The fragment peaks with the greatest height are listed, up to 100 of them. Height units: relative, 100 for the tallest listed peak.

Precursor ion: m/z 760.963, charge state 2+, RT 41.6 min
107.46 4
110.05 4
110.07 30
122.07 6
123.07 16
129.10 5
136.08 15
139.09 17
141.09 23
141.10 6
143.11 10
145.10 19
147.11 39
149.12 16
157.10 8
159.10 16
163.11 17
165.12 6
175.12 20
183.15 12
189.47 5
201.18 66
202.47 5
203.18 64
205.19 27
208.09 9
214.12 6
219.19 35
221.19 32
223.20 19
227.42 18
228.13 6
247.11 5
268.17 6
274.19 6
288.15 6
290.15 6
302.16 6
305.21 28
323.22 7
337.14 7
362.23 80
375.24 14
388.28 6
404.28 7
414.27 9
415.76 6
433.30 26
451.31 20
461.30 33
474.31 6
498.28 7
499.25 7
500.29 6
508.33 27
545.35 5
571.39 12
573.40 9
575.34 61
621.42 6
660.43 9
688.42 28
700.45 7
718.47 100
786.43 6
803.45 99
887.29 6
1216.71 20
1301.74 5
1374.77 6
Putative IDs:
* (+304.21)-GVNLDPLGK(+304.21)	99%
Monoisotopic mass: 1519.9184 Da | Measured neutral mass: 1519.911 Da | Residues whose order the peaks leave open: none
Assigned peaks:
  305.21 tag ion
  362.23 b1
  433.30 a2
  451.31 y1
  461.30 b2
  508.33 y2
  575.34 b3
  621.42 y3
  660.43 a4
  688.42 b4
  718.47 y4
  803.45 b5

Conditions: In terms of species, the sample is from Capra hircus. Recorded for this sample: strain: Anhui white goat; material: ovary; itraq mix: prepubertal and pubertal ovaries. Digestion protease: trypsin. Measured on Q Exactive HF.